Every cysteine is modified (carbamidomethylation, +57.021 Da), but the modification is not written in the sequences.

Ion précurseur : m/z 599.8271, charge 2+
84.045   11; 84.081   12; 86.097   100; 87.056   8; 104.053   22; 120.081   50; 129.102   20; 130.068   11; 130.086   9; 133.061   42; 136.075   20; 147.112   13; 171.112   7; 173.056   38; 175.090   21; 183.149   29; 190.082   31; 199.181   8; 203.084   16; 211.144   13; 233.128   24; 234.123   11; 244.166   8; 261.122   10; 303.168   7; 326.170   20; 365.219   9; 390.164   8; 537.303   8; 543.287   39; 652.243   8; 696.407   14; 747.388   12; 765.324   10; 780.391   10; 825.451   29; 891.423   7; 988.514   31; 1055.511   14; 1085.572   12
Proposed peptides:
#1 IPYEFLAFAK (99%)
Modified residues: none
Formula: C61H87N11O14
Precursor error: -3.1 ppm
Share of listed intensity explained: 58%
Cleavages seen: 6 of 9
Source protein: Uncharacterized protein (PBR_1967, D8DWD7)
Protein positions: 145-154
Measured neutral mass: 1197.640 Da
Order not fixed by the main ion series: F5-A7, F8-A9
Ions assigned: 147.11 -> y_1 | 365.22 -> y_3 | 696.41 -> y_6 | 825.45 -> y_7 | 988.51 -> y_8 | 1085.57 -> y_9 | 543.29 -> y_9^2 | 211.14 -> b_2 | 129.10 -> y_1-H2O | 130.09 -> y_1-NH3 | 183.15 -> a_2 | 233.13 -> PY-CO internal | 261.12 -> PY internal | 390.16 -> PYE internal | 84.05 -> imm(E-H2O) | 84.08 -> imm(K-NH3) | 86.10 -> imm(L/I) | 120.08 -> imm(F) | 136.08 -> imm(Y)

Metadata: Species of origin: Segatella baroniae B14. Recorded for this sample: strain: B14; material: cells; medium: M2-B. Peptides were generated by digestion with trypsin. Instrument used: Q Exactive HF. Fragmentation used: HCD.